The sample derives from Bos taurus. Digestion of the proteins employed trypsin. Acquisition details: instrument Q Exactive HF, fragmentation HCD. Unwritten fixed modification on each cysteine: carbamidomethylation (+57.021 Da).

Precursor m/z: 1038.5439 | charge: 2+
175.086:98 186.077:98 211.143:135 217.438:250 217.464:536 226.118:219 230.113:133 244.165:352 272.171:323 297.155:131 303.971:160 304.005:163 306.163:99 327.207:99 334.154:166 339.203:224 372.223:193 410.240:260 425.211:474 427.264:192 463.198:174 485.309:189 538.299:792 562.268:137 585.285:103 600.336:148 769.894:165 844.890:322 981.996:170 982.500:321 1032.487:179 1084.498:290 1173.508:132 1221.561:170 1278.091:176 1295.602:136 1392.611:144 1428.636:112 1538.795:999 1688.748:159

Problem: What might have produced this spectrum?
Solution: IPQAQPGEEWLQVDLGAPK
Est. probability: 99%
Close rivals: none in contention

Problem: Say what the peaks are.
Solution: 211.143 b2, 226.118 GAP internal, 244.165 y2, 297.155 PQA internal, 339.203 b3, 372.223 y4, 410.240 b4, 425.211 PQAQ internal, 485.309 y5, 538.299 b5, 600.336 y6, 769.894 y14 2+, 981.996 y18 2+, 982.500 y18 2+ 13C, 1538.795 y14